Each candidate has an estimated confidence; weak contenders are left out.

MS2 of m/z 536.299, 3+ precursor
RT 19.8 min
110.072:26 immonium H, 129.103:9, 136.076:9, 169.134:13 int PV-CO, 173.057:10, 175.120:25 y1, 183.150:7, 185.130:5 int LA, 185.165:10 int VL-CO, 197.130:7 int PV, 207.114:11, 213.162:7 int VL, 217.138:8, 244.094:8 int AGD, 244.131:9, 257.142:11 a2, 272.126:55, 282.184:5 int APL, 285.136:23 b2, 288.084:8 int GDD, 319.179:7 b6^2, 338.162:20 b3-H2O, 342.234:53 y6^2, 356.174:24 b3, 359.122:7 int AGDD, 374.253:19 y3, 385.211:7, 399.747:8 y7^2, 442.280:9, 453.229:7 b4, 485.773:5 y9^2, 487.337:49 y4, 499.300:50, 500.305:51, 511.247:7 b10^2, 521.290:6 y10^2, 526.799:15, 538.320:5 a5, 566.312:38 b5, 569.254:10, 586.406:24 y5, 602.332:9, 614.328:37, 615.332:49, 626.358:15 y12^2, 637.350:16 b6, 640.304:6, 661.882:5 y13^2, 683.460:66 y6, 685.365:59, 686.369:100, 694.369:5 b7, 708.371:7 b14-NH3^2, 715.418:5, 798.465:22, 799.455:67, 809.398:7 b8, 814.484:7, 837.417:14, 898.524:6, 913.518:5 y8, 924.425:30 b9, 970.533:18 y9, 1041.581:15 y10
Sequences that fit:
* HFAPLAGDDPVLAKR, probability 99%
Mods: none
Calculated monoisotopic mass: 1605.8627 Da
Matched intensity: 49%
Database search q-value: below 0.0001
Protein match: histidine kinase (C3Y92_14170, A0A4P6HMN0)
Residues: 477-491
Neutral mass: 1605.875 Da
Order not shown by the fragments: H1-F2, A13-K14
Probably mixed in: GDVLADGPGIR [z=2] - b2 173.057, b3 272.126, b4 385.211, y4 442.280, y5 499.300, y6 614.328, y7 685.365

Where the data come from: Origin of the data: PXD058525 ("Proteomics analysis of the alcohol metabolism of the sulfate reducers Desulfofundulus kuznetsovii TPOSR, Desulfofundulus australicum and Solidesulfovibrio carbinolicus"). Sample details: material: cells; genotype: wild type; treatment: electron donor: ethanol; dose: 20 mM; medium: sulfate basal medium with cobalt and vitamin B12; time: mid-exponential phase. Proteins were digested with trypsin. Instrument: Orbitrap Exploris 480; fragmentation: HCD.